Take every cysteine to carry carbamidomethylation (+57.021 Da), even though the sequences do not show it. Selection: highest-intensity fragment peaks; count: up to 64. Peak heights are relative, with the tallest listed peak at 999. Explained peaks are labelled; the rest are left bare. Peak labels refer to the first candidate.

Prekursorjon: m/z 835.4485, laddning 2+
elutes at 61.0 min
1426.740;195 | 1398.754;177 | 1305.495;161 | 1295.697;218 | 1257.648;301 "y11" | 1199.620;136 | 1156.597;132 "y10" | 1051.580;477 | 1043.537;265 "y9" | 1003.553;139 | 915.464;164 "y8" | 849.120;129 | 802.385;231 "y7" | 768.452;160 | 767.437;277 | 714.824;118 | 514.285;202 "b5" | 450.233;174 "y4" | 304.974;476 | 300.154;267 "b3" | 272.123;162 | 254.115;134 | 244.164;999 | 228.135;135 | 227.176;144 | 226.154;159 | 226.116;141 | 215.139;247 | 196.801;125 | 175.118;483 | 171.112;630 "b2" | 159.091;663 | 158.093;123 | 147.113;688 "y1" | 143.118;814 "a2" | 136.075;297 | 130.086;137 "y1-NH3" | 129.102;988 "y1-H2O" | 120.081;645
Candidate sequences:
1. GIELTLQIQSHMATK | firm, 99%
Mods: none
Elemental formula: C72H124N20O23S
Precursor mass error: -2.7 ppm
Backbone bonds with an ion: 9 of 14
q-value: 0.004
Observed mass: 1668.882 Da
Order not shown by the fragments: G1-I2, Q9-H11, M12-T14

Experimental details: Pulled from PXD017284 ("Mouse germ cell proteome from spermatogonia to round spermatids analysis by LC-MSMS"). Taxonomy: Mus musculus. Sample details: material: male germ cells; fraction: fraction 5. Proteolysis: trypsin. Fragmentation by HCD; spectra measured on Q Exactive HF.